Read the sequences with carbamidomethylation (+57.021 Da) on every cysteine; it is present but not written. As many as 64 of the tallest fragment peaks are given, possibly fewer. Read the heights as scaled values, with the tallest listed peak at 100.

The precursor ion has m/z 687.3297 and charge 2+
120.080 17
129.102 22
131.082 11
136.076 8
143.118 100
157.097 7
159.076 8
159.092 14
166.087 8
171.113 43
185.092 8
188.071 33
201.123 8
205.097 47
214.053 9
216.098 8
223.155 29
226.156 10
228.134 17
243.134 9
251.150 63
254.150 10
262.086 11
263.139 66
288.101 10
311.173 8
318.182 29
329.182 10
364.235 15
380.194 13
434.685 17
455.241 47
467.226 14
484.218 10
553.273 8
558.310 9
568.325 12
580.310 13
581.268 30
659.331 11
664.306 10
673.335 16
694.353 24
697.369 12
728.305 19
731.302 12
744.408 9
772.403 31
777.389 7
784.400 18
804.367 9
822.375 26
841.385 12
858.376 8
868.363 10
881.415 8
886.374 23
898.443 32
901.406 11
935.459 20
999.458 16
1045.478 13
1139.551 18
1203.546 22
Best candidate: AVGTM[Oxidation]NSEIHIW [0.99]
Calculated monoisotopic mass: 1372.6445 Da
Precursor error: +0.2 ppm
Labelled peaks: {"205.097": "y1", "318.182": "y2", "455.241": "y3", "568.325": "y4", "697.369": "y5", "784.400": "y6", "898.443": "y7", "1045.478": "y8", "1203.546": "y10", "171.113": "b2", "228.134": "b3", "329.182": "b4", "881.415": "y7-NH3", "1139.551": "y10-CH4SO", "311.173": "b4-H2O", "901.406": "b9-H2O", "143.118": "a2", "364.235": "int. IHI", "380.194": "int. EIH", "467.226": "int. SEIH", "159.092": "imm(W)"}

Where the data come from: The sample originates from Caenorhabditis elegans. Sample conditions: strain: syp-4::ha(ie29); gfp::cosa-1(meIs8); genotype: HA-tagged SYP-4, GFP-tagged COSA-1; material: meiotic nuclei from germline; time: young adult (48 hours after L1); medium: peptone-enriched nematode growth medium with E. coli OP50; treatment: bait: anti-HA antibody (SYP-4::HA); extract: anti-HA immunoprecipitation, in-gel digestion. Protease used: chymotrypsin.